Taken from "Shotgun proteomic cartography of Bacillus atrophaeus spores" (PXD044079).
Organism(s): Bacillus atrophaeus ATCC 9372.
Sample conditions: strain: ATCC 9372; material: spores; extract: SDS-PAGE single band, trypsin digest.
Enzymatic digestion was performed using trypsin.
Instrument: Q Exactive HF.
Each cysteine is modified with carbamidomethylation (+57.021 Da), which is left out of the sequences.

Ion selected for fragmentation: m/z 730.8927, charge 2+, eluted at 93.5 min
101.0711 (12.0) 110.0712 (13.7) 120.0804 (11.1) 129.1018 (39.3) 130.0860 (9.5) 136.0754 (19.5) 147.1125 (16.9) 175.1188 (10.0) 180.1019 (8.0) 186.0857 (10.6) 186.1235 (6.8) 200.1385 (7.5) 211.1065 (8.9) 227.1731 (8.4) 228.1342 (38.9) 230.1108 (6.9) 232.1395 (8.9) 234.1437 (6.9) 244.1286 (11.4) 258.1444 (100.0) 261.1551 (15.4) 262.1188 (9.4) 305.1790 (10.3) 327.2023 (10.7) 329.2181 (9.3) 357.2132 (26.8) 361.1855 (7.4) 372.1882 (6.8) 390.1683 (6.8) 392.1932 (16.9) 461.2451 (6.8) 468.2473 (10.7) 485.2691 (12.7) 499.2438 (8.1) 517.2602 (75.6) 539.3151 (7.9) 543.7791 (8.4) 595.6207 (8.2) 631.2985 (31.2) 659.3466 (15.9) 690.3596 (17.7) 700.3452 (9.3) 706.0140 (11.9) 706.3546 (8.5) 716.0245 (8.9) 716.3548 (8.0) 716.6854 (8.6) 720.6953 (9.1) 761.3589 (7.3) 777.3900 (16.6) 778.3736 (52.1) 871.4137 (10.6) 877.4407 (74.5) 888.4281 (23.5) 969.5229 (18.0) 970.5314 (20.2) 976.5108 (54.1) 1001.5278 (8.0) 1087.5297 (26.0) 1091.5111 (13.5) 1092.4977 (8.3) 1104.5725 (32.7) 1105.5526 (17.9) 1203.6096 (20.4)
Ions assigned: b3 at 258.1444; y5 at 517.2602; y8 at 877.4407; y9 at 976.5108; y7 at 778.3736; y1-H2O at 129.1018; internal-VQ at 228.1342; y10 at 1104.5725; y6 at 631.2985; b4 at 357.2132; y10-NH3 at 1087.5297; y1 at 147.1125; b5 at 485.2691; imm(Q) at 101.0711; imm(F) at 120.0804; internal-VQV at 327.2023; b5-NH3 at 468.2473; y3 at 305.1790; y1-NH3 at 130.0860; internal-FN at 262.1188; a4 at 329.2181; y10-H2O 2+ at 543.7791; y5-H2O at 499.2438; internal-VQ-CO at 200.1385; internal-VFN at 361.1855; y7-NH3 at 761.3589; y2 at 234.1437
Call: SGIVQVVFNPDASK (secure)
Calculated monoisotopic mass: 1459.7671 Da
Explained intensity: 62%
Cleavages seen: 10 of 13
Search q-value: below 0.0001
Neutral mass: 1459.771 Da
Apparently also in the isolation window: DKTSNITQLVADQSGQIMNK (3+), giving b2 at 244.1286; y2 at 261.1551; y3 at 392.1932; y6 at 690.3596; y7 at 777.3900; b9 at 1001.5278; y10 at 1091.5111